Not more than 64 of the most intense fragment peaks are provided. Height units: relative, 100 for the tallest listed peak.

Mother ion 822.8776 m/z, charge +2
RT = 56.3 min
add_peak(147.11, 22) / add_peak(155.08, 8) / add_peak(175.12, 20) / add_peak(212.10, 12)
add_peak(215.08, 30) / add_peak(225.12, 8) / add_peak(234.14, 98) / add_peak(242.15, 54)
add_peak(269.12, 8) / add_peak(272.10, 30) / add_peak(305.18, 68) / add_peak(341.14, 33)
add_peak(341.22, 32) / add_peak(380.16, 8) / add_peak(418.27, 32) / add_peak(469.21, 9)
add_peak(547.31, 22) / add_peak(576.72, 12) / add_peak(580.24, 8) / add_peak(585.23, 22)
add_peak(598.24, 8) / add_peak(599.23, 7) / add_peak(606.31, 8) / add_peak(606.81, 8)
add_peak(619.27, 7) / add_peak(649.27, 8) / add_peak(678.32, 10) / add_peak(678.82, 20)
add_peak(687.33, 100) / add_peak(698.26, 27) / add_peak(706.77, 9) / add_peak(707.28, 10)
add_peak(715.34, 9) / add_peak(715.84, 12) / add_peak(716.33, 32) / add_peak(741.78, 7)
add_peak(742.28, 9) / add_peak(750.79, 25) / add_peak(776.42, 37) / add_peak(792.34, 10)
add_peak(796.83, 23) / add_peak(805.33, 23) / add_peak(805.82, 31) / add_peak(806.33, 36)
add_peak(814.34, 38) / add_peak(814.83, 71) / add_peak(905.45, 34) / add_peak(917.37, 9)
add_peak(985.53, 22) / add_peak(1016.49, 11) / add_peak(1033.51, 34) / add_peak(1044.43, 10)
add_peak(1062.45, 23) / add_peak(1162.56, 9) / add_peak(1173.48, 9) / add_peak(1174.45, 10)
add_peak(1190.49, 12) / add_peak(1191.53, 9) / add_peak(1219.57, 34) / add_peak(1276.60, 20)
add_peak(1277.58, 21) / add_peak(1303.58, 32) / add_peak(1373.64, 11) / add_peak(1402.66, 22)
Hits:
- [+43.0058]-GGGGPGGEQETQELASK [more likely than not]
Peak annotations: 687.33 = y13^2+ | 234.14 = y2 | 305.18 = y3 | 776.42 = y7 | 905.45 = y8 | 1219.57 = y11 | 1033.51 = y9 | 341.14 = int. PGGE | 418.27 = y4 | 272.10 = b4 | 215.08 = b3 | 547.31 = y5 | 147.11 = y1 | 1276.60 = y12 | 678.82 = y13-NH3^2+ | 715.84 = y14^2+ | 212.10 = int. GGP | 1016.49 = y9-NH3 | 1373.64 = y13 | 678.32 = y13-H2O^2+ | 469.21 = int. PGGEQ | 1162.56 = y10 | 598.24 = int. PGGEQE | 269.12 = int. GGGP | 155.08 = int. GP

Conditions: The sample was prepared from Rattus norvegicus. Conditions of this sample: material: beta cell line (insulinoma cells); extract: anti-FLAG co-immunoprecipitate, on-bead tryptic digest. Digestion: trypsin. The instrument was Q Exactive, and the fragmentation method was HCD.